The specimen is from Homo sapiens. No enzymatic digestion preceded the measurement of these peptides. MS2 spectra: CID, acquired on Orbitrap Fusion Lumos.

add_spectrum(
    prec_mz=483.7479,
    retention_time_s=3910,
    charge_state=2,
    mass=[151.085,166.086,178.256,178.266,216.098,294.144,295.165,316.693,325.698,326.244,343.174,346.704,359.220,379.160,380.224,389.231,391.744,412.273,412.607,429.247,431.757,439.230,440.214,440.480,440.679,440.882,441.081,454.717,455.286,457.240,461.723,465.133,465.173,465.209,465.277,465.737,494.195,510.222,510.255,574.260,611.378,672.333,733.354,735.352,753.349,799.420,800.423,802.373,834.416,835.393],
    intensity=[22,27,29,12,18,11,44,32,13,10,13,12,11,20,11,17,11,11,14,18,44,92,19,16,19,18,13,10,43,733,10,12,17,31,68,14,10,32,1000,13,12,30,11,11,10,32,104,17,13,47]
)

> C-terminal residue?
Leucine or isoleucine, written L/I.

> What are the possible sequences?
{"NTAGISQYL": 0.98}

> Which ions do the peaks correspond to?
510.255 is y4; 457.240 is b5; 439.230 is b5-H2O; 835.393 is b8; 295.165 is y2; 672.333 is b7; 379.160 is int SQY; 440.214 is b5-NH3; 429.247 is a5; 216.098 is b2

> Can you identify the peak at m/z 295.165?
m/z 295.165 corresponds to y2, i.e. the last 2 residues (YL), charge 1+.

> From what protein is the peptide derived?
Vascular endothelial growth factor receptor 2 (KDR, P35968), residues 1216 to 1224.

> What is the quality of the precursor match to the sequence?
The calculated m/z comes out at 483.7482, for an error of -0.6 ppm.

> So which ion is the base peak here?
m/z 510.255: y4, the last 4 residues (SQYL), charge 1+.